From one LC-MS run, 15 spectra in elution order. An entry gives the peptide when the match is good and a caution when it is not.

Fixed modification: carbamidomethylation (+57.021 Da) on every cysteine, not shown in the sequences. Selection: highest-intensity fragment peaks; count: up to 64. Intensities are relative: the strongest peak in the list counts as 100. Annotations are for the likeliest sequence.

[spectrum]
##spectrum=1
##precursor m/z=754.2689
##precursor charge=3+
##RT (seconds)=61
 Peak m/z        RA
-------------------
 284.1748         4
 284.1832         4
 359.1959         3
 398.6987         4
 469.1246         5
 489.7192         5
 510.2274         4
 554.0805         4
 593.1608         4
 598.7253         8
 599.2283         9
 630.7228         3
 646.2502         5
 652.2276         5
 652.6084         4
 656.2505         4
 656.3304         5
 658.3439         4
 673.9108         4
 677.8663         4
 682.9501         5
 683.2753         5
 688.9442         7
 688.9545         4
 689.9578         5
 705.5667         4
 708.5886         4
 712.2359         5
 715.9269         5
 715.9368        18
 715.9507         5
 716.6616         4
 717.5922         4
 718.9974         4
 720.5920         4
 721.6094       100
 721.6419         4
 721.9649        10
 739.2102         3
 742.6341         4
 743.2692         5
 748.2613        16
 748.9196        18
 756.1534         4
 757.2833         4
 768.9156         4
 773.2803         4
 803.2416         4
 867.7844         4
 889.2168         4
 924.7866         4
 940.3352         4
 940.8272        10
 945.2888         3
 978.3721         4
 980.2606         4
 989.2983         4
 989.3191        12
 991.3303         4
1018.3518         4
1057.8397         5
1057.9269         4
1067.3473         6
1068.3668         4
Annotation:
284.1748,y2
510.2274,y4-H2O
598.7253,y9++
599.2283,y9++ M+1
656.2505,y10++
656.3304,y5
712.2359,y11-NH3++
721.6094,precursor-H3PO4+++
748.2613,precursor-H2O+++
803.2416,b13++
940.3352,b16-H3PO4++
989.3191,b16++
1057.8397,b17++
Plausible peptides: {"KDDS[Phospho]HSAEDS[Phospho]EDEKEDHK": "50%", "KDDSHS[Phospho]AEDS[Phospho]EDEKEDHK": "35%"}
Organism: Homo sapiens

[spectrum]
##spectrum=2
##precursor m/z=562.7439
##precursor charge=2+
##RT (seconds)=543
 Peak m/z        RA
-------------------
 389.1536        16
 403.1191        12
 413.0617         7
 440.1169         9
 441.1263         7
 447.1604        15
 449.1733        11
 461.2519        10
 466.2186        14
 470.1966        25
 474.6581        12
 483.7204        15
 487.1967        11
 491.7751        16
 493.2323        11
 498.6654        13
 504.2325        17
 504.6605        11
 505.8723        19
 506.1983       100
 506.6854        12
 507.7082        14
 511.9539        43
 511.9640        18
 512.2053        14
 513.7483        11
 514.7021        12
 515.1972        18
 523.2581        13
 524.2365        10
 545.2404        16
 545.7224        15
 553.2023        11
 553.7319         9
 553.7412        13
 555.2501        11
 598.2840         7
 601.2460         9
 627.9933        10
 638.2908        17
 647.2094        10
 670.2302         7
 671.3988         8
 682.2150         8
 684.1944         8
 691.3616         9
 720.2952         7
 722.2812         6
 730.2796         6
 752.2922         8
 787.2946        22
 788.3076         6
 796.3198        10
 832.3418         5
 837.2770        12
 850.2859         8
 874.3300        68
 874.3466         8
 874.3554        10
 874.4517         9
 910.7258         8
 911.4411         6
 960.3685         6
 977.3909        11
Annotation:
487.1967,y3
506.1983,y8++
513.7483,precursor-H3PO4++
524.2365,b5
553.7412,precursor-H2O++
601.2460,y4
638.2908,b6
730.2796,y5
787.2946,y6
874.3300,y7
960.3685,b8-H2O
Plausible peptides: {"LHSGENPY[Phospho]K": "85%", "IHSGENPY[Phospho]K": "15%"}
Precursor error: +2.9 ppm; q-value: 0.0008

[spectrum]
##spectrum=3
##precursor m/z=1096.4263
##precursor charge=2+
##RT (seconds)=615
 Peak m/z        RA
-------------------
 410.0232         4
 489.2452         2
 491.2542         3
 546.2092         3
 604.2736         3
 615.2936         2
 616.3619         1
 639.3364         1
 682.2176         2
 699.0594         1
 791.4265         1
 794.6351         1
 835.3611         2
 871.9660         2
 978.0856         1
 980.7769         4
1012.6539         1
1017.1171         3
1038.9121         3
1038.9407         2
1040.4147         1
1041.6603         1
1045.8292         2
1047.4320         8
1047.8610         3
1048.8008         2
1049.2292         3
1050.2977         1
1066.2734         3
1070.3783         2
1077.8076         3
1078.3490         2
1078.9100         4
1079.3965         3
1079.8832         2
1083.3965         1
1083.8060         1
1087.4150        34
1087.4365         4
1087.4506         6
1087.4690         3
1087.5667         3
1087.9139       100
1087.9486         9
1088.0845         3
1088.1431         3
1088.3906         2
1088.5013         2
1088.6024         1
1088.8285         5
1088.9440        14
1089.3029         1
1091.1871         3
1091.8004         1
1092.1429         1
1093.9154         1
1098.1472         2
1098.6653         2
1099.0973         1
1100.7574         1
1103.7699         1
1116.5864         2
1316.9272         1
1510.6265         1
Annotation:
489.2452,y4
604.2736,y5
682.2176,b5
835.3611,y8
1047.4320,precursor-H3PO4++
1087.4150,precursor-H2O++
1087.9139,precursor-NH3++
1510.6265,y15
Plausible peptides: {"QRS[Phospho]DDESPSTSSGSSDADQR": "40%", "QRSDDES[Phospho]PSTSSGSSDADQR": "10%"}

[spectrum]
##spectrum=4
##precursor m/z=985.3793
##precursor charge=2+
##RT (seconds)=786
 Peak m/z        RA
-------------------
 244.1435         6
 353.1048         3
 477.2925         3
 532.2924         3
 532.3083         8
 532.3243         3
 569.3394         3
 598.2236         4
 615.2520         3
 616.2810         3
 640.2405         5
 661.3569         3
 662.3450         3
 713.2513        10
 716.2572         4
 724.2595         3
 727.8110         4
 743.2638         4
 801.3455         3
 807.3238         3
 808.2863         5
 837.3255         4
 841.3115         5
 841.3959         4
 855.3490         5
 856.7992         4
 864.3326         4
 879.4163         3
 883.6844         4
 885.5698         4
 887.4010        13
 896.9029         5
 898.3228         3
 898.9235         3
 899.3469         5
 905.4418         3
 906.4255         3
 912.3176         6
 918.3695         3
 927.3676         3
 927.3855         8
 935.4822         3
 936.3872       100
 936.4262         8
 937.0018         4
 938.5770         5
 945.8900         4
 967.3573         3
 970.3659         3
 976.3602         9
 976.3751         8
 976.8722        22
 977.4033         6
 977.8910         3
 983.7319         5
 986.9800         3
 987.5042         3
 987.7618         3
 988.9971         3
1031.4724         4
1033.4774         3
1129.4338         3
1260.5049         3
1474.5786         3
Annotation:
532.3083,y5
598.2236,b5
661.3569,y6
713.2513,b6
841.3115,b7
887.4010,y8-H2O
898.3228,b8
912.3176,b16++
936.3872,precursor-H3PO4++
967.3573,b9-H3PO4
976.3751,precursor-H2O++
976.8722,precursor-NH3++
1031.4724,y10-H3PO4
1129.4338,y10
Plausible peptides: {"KNS[Phospho]STDQGS[Phospho]DEEGSLQK": "40%", "KNSS[Phospho]TDQGS[Phospho]DEEGSLQK": "35%", "KNSST[Phospho]DQGS[Phospho]DEEGSLQK": "15%"}
Organism: Homo sapiens

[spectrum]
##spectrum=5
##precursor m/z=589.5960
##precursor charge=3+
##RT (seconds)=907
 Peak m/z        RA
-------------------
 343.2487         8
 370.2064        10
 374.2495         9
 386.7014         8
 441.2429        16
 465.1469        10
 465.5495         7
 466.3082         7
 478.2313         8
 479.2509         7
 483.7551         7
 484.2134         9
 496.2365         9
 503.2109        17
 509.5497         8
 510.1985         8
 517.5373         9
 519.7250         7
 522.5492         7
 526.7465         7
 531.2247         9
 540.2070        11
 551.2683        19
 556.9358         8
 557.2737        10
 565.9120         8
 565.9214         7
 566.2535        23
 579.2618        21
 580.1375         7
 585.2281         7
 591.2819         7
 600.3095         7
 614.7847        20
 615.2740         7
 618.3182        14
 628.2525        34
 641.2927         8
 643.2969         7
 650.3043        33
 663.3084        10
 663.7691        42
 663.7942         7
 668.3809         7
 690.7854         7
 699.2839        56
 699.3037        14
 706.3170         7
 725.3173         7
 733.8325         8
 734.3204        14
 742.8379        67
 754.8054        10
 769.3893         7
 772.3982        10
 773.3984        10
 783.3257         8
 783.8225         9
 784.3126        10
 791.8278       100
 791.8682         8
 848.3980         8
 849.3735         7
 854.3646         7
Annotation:
370.2064,b4
374.2495,y3
386.7014,y7++
441.2429,b5
478.2313,y9-H3PO4++
556.9358,precursor-H3PO4+++
557.2737,precursor-H3PO4+++ M+1
565.9120,y16+++
579.2618,y11-H3PO4++
600.3095,y5-H2O
614.7847,y12-H3PO4++
618.3182,y5
628.2525,y11++
650.3043,y13-H3PO4++
663.7691,y12++
690.7854,y13-NH3++
699.2839,y13++
742.8379,y15-H3PO4++
754.8054,y14-NH3++
772.3982,y7
783.3257,y15-NH3++
783.8225,y15-NH3++ M+1
791.8278,y15++
Plausible peptides: {"ALGQAASDNS[Phospho]GPEDAKR": "85%", "ALGQAAS[Phospho]DNSGPEDAKR": "15%"}
Precursor error: +1.7 ppm; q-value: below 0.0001

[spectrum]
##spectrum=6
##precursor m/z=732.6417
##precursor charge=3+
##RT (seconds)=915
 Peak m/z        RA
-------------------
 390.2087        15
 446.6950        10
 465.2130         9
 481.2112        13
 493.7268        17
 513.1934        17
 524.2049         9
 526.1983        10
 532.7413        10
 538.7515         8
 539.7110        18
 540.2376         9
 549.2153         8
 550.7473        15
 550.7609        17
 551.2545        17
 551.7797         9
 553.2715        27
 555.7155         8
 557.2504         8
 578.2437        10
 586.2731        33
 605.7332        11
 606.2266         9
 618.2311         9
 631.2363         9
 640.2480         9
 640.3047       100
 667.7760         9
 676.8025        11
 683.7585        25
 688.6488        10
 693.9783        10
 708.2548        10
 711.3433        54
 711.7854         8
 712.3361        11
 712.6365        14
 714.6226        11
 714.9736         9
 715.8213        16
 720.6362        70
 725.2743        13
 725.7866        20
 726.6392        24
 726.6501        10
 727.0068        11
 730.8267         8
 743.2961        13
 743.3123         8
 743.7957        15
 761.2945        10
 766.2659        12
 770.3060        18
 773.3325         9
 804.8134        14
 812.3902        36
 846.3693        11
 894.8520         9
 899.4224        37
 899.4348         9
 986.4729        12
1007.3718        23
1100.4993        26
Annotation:
390.2087,y4
493.7268,y10++
513.1934,b9++
539.7110,b10-H2O++
550.7473,y12++
553.2715,y5
586.2731,y13++
605.7332,b12++
640.2480,b13-H2O++
640.3047,y6
683.7585,b14-H2O++
711.3433,y7
715.8213,y16++
726.6392,precursor-H2O+++
743.2961,b15++
743.7957,b15++ M+1
766.2659,b6
770.3060,b16-NH3++
773.3325,b17-H3PO4++
812.3902,y8
894.8520,b18-H2O++
899.4224,y9
1007.3718,b9-H2O
1100.4993,y12
Plausible peptides: {"EDKS[Phospho]PETGTAGGSSTASYSAGR": "90%"}
Precursor error: +0.8 ppm; Organism: Homo sapiens

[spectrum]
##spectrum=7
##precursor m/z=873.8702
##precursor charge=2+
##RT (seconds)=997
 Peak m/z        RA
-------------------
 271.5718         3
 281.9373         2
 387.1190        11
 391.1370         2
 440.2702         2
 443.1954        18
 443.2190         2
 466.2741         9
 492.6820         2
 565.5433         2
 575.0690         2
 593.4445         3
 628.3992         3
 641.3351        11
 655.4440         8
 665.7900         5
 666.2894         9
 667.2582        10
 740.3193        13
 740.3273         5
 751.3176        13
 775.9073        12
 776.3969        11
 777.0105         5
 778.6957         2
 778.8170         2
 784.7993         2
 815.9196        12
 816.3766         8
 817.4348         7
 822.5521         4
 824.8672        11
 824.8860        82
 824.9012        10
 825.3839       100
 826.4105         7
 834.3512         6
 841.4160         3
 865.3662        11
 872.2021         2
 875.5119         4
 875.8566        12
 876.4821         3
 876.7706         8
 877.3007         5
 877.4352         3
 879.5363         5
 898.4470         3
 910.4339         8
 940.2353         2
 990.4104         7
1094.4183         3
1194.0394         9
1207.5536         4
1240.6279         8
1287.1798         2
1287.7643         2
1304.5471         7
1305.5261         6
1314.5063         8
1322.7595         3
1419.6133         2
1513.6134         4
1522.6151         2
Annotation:
443.1954,b4
641.3351,y6-H3PO4
824.8860,precursor-H3PO4++
825.3839,precursor-H3PO4++ M+1
841.4160,b8
865.3662,precursor-NH3++
910.4339,b9-H3PO4
990.4104,b9-H2O
1094.4183,y9
1304.5471,y11
Plausible peptides: {"RGNDPLTSS[Phospho]PGRS[Phospho]SR": "35%", "RGNDPLTSS[Phospho]PGRSS[Phospho]R": "35%", "RGNDPLT[Phospho]SSPGRS[Phospho]SR": "5%", "RGNDPLT[Phospho]SSPGRSS[Phospho]R": "5%"}
Organism: Homo sapiens

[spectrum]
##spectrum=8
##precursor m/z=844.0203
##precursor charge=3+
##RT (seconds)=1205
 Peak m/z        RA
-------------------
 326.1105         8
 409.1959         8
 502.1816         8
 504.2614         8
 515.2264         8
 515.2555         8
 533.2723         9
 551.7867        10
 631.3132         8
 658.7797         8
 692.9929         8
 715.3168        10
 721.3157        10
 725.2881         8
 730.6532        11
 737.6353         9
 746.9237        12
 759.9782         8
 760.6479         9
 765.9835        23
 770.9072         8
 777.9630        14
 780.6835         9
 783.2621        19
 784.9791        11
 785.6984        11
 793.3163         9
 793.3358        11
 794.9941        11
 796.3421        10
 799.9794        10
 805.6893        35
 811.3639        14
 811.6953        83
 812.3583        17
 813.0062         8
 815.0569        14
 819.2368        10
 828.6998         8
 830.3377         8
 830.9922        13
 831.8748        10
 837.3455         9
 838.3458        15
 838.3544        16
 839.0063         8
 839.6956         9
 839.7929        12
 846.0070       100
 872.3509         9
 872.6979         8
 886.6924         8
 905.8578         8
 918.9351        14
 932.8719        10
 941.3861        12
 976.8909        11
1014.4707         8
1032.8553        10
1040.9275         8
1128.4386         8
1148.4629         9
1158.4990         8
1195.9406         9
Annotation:
504.2614,y4
765.9835,y20+++
793.3358,b15-H3PO4++
794.9941,y21+++
811.3639,precursor-H3PO4+++
838.3458,precursor-NH3+++
905.8578,y15++
932.8719,y16-NH3++
941.3861,y16++
976.8909,y17++
1040.9275,y18++
1148.4629,y20++
Plausible peptides: {"FSSQQAATKQSNAS[Phospho]S[Phospho]DVEVEEK": "25%", "FSSQQAATKQS[Phospho]NASS[Phospho]DVEVEEK": "25%", "FSSQQAATKQS[Phospho]NAS[Phospho]SDVEVEEK": "20%", "FSSQQAAT[Phospho]KQSNAS[Phospho]SDVEVEEK": "10%"}

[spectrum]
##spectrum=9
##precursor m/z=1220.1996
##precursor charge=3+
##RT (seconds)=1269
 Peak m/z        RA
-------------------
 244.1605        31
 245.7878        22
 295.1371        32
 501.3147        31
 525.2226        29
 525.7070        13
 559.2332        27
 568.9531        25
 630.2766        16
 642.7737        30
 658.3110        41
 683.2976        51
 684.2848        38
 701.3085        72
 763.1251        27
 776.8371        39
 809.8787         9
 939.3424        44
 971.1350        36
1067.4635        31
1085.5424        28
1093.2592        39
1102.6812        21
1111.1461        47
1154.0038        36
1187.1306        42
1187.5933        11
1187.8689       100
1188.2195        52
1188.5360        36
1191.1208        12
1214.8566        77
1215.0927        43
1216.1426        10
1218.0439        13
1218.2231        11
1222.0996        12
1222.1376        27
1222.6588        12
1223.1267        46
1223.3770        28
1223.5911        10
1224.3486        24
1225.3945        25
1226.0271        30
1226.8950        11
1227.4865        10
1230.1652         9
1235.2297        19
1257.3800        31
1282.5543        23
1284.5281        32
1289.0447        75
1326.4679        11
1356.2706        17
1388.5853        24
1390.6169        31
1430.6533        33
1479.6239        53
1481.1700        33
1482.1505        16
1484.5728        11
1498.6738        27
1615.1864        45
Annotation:
501.3147,y4
559.2332,b5
630.2766,b6
683.2976,b7-H2O
684.2848,b7-NH3
701.3085,b7
776.8371,y13++
1067.4635,b11-NH3
1282.5543,y10
1430.6533,y27-H3PO4++
1479.6239,y27++
1615.1864,y30++
Plausible peptides: {"AQETEAAPSQAPADEPEPESAAAQS[Phospho]QENQDTRPK": "55%"}

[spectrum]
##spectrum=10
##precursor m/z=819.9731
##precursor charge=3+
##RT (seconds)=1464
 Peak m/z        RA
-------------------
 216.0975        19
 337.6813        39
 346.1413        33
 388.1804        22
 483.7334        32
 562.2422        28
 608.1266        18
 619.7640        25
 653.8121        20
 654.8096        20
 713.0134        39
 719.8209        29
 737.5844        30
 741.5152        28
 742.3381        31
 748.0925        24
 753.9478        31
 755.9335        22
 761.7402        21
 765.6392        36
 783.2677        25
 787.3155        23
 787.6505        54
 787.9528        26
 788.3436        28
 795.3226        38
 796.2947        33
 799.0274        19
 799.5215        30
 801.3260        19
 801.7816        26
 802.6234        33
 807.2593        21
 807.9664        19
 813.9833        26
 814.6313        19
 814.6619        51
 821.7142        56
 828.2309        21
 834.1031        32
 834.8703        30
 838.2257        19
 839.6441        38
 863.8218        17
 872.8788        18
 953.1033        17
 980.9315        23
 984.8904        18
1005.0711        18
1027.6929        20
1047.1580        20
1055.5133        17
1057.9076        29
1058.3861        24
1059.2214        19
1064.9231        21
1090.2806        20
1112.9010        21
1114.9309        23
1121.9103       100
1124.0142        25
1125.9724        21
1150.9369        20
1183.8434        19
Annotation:
216.0975,b2
337.6813,y5++
483.7334,y7++
742.3381,y11++
787.3155,precursor-H3PO4+++
787.6505,precursor-H3PO4+++ M+1
1090.2806,b8
1112.9010,y16-H2O++
1121.9103,y16++
Plausible peptides: {"SQESGY[Phospho]Y[Phospho]DRMDYEDDRLR": "80%", "SQES[Phospho]GYY[Phospho]DRMDYEDDRLR": "5%"}
Organism: Homo sapiens

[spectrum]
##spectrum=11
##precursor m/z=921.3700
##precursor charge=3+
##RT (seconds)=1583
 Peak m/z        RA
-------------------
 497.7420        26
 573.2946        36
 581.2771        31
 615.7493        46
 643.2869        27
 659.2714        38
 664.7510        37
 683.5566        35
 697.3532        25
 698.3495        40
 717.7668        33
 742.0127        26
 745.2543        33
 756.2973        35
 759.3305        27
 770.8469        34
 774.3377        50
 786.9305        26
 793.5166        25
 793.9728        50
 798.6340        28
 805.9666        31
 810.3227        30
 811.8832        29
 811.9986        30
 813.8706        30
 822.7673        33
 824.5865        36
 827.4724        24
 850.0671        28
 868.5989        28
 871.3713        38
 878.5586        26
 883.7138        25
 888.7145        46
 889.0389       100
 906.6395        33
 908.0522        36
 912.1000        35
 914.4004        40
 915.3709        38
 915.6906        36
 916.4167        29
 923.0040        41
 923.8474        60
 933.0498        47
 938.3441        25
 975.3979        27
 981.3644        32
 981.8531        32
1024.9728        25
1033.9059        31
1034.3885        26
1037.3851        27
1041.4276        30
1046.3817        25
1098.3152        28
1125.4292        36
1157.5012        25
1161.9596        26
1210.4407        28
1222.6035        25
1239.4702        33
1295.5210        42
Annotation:
659.2714,y14-H3PO4++
664.7510,y13++
697.3532,b6
756.2973,y15-NH3++
759.3305,y16-H3PO4++
888.7145,precursor-H3PO4+++
915.3709,precursor-H2O+++
915.6906,precursor-NH3+++
916.4167,y9
923.8474,b17++
981.3644,b18++
1125.4292,y22++
1210.4407,b23++
1239.4702,y24++
Plausible peptides: {"RQPMPSPS[Phospho]EGSLSS[Phospho]GGMDQGSDAPAR": "20%", "RQPMPSPS[Phospho]EGSLS[Phospho]SGGMDQGSDAPAR": "10%", "RQPMPSPSEGS[Phospho]LSS[Phospho]GGMDQGSDAPAR": "10%", "RQPMPSPS[Phospho]EGS[Phospho]LSSGGMDQGSDAPAR": "10%"}

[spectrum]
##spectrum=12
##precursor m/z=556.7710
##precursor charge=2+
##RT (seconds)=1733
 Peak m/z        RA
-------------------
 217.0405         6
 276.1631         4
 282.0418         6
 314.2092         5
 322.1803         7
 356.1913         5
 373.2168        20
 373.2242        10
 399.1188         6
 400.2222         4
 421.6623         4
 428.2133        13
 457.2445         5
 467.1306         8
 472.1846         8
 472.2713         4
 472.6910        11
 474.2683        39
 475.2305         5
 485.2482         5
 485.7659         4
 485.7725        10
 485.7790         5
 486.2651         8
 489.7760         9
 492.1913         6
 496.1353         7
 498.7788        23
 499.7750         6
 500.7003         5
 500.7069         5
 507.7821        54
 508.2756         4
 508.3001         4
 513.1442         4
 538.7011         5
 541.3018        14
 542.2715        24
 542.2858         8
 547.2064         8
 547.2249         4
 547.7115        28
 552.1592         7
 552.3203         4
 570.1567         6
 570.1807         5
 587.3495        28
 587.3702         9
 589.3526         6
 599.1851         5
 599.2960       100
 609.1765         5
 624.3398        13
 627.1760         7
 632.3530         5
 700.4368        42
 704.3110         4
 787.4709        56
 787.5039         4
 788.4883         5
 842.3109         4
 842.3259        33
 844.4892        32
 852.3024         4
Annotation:
276.1631,y2
314.2092,int(SLL)
356.1913,y3-NH3
373.2168,y3
428.2133,b5-H3PO4
457.2445,y4-NH3
474.2683,y4
507.7821,precursor-H3PO4++
541.3018,b6-H3PO4
587.3495,y5
700.4368,y6
787.4709,y7
844.4892,y8
Plausible peptides: {"S[Phospho]TGSLLTPTR": "85%", "ST[Phospho]GSLLTPTR": "15%"}
Precursor error: -0.0 ppm; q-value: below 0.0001; Organism: Homo sapiens

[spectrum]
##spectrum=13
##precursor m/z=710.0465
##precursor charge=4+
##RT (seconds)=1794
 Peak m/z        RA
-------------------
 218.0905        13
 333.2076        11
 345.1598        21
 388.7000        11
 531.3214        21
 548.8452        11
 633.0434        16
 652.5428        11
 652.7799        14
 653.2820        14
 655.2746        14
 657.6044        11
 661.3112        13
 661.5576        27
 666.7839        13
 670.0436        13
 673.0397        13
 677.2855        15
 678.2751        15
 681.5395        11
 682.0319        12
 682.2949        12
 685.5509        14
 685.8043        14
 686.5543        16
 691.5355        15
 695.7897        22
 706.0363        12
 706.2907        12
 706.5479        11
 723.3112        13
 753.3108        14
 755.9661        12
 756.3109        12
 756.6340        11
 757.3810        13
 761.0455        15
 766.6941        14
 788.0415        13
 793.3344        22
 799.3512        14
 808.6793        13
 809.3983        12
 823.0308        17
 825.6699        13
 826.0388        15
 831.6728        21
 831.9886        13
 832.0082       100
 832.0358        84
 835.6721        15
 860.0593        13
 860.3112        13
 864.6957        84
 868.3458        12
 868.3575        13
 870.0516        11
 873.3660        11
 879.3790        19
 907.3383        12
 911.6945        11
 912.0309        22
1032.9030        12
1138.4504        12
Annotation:
345.1598,b3
531.3214,y4
685.5509,precursor-H3PO4++++
685.8043,precursor-H3PO4++++ M+1
757.3810,y6-H2O
793.3344,y19+++
831.6728,y20+++
864.6957,y21+++
907.3383,y14++
Plausible peptides: {"NMVDLVNTHHLHS[Phospho]S[Phospho]SDDEDDRLK": "20%", "NMVDLVNTHHLHS[Phospho]SS[Phospho]DDEDDRLK": "20%", "NMVDLVNTHHLHSS[Phospho]S[Phospho]DDEDDRLK": "15%"}

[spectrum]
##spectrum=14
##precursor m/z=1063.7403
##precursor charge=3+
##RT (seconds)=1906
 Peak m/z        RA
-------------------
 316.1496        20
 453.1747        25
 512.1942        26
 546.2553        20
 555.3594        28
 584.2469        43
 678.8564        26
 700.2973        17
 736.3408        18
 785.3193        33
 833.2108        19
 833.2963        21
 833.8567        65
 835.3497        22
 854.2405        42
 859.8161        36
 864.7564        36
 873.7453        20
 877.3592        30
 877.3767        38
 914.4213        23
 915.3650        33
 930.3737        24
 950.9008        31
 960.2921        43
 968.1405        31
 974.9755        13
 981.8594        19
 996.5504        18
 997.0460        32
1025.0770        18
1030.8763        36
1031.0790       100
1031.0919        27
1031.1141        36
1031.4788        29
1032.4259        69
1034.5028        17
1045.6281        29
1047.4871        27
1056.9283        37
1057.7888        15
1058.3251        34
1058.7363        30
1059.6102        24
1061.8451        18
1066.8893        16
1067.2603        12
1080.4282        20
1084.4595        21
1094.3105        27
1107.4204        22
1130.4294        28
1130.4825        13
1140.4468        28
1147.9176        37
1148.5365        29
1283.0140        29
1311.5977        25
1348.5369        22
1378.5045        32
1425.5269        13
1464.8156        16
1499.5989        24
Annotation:
316.1496,b3
584.2469,y4
785.3193,y6
833.8567,y15++
877.3767,y16++
950.9008,y17++
1030.8763,b18++
1031.0790,precursor-H3PO4+++
1378.5045,y24-NH3++
1425.5269,b13-H3PO4
Plausible peptides: {"SIDTES[Phospho]QGS[Phospho]SHFSPPDDIGSAESNCNYK": "20%", "SIDTES[Phospho]QGSSHFS[Phospho]PPDDIGSAESNCNYK": "15%", "SIDTES[Phospho]QGSS[Phospho]HFSPPDDIGSAESNCNYK": "15%", "S[Phospho]IDTES[Phospho]QGSSHFSPPDDIGSAESNCNYK": "5%"}

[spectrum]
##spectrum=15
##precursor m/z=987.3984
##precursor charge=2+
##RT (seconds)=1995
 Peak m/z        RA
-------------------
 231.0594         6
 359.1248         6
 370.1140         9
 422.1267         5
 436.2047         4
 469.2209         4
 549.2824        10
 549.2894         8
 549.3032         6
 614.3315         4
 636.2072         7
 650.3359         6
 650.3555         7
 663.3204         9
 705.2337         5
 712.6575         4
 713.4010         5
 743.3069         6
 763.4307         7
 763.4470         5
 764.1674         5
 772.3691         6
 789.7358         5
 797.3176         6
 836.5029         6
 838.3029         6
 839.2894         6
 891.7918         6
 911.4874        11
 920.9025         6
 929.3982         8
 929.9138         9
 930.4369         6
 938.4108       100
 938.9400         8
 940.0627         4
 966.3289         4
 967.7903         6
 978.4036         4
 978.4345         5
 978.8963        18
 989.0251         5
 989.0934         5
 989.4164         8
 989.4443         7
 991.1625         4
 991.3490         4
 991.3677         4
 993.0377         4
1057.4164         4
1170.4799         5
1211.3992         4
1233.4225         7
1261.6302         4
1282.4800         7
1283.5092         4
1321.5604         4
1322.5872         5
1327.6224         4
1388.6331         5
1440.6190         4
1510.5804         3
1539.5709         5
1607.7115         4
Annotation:
436.2047,y4
469.2209,b4-H3PO4
549.2894,y5
636.2072,b5-H3PO4
650.3359,y6
763.4307,y7
938.4108,precursor-H3PO4++
966.3289,b8-H3PO4
978.4036,precursor-H2O++
978.8963,precursor-NH3++
1440.6190,b12-H3PO4
Plausible peptides: {"RDS[Phospho]QS[Phospho]SNEFLTISDSK": "65%", "RDS[Phospho]QSS[Phospho]NEFLTISDSK": "15%", "RDSQS[Phospho]S[Phospho]NEFLTISDSK": "5%"}
Organism: Homo sapiens

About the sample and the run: Species: Homo sapiens. Experimental condition: strain: HEK293T; material: cell lysate; extract: TiO2 phosphopeptide enrichment. Protease: trypsin.